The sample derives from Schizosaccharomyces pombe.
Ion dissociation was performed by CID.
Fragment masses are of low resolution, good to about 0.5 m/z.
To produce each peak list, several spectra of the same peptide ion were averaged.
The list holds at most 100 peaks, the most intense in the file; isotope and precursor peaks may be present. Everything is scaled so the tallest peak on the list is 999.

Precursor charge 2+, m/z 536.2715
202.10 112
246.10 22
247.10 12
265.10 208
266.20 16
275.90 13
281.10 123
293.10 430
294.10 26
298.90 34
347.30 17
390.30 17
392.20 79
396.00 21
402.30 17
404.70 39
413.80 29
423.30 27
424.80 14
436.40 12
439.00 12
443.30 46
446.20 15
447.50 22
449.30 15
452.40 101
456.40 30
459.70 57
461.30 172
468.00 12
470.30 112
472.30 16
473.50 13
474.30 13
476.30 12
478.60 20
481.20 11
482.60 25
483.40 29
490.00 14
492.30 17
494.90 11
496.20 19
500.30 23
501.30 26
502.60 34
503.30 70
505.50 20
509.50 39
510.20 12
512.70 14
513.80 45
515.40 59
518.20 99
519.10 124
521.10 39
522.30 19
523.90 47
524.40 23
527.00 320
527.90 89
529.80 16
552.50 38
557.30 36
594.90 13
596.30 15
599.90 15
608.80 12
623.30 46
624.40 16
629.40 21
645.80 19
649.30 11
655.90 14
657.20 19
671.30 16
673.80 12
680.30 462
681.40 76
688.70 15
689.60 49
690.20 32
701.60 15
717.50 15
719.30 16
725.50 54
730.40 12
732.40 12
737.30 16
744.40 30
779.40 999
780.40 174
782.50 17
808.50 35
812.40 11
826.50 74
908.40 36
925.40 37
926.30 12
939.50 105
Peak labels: {"265.10": "a2", "293.10": "b2", "392.20": "b3", "423.30": "y3", "527.00": "precursor-H2O 2+", "623.30": "y5", "624.40": "y5 M+1", "680.30": "y6", "681.40": "y6 M+1", "779.40": "y7", "780.40": "y7 M+1", "908.40": "y8", "925.40": "b8", "926.30": "b8 M+1"}
Peptide: YEVGAEYIK - 99%
Modifications: none | Molecular formula: C50H74N10O16 | Calculated mass: 1070.5284 Da | Intensity explained: 51% | Cleavages seen: 6 of 8 | From protein: Probable 26S proteasome regulatory subunit rpn3 (rpn3, O42897) | Residues: 143-151 | Protein's organism: Schizosaccharomyces pombe